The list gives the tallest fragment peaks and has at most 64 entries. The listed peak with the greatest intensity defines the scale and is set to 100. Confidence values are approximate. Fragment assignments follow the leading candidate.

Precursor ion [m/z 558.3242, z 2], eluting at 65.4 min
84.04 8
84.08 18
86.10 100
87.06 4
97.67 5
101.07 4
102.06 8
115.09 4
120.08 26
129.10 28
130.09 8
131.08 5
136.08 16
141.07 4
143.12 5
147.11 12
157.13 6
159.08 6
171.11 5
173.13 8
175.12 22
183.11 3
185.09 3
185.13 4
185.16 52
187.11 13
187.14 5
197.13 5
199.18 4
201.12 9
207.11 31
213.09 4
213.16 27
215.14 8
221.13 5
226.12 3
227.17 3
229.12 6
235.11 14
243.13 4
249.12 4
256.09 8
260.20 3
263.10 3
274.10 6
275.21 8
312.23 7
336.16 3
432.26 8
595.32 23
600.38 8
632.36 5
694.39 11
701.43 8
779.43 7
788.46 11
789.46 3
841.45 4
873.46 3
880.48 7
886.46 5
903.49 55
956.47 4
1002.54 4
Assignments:
86.10,imm L/I
131.08,int(TG-CO)
141.07,int(TG-H2O)
157.13,int(AL-CO)
159.08,int(TG)
175.12,y1
185.13,int(AL)
185.16,a2
213.16,b2
600.38,y6
701.43,y7
788.46,y8
886.46,y9-NH3
903.49,y9
1002.54,y10
Candidate: IVDSTGALALR [near certain]
Chemical formula: C48H86N14O16 | Precursor mass error: -0.7 ppm | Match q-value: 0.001 | Neutral mass: 1114.634 Da

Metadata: Proteolysis was carried out with trypsin. Acquisition: HCD on Q Exactive Plus.